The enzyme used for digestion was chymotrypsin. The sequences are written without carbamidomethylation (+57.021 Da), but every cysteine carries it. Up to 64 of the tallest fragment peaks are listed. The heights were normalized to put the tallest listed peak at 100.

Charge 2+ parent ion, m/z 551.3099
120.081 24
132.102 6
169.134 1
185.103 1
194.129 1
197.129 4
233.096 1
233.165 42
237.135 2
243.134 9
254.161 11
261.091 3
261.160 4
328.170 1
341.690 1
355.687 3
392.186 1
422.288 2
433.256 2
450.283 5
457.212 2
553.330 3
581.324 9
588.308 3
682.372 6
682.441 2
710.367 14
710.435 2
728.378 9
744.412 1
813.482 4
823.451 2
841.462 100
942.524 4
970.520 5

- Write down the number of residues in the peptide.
  The peptide is 9 residues long.

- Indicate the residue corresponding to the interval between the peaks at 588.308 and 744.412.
  The gap is 156.104, which matches arginine (R), residue mass 156.101.

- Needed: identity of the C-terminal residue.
  That is leucine or isoleucine (L/I).

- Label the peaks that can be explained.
  132.102  y1
392.186  y3
588.308  y5
744.412  y6
261.160  b2
710.435  b6
970.520  b8
243.134  y2-18
233.165  a2
682.441  a6
942.524  a8
169.134  internal PV-28
197.129  internal PV
233.096  internal ME-28
254.161  internal PR
261.091  internal ME
328.170  internal PVM
450.283  internal PRPV
457.212  internal PVME
581.324  internal PRPVM
710.367  internal PRPVME
120.081  immonium F

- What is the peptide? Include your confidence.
  FIPRPVMEL
Match confidence: almost certain

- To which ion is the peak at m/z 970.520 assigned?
  m/z 970.520: b8, the first 8 residues (FIPRPVME), charge 1+.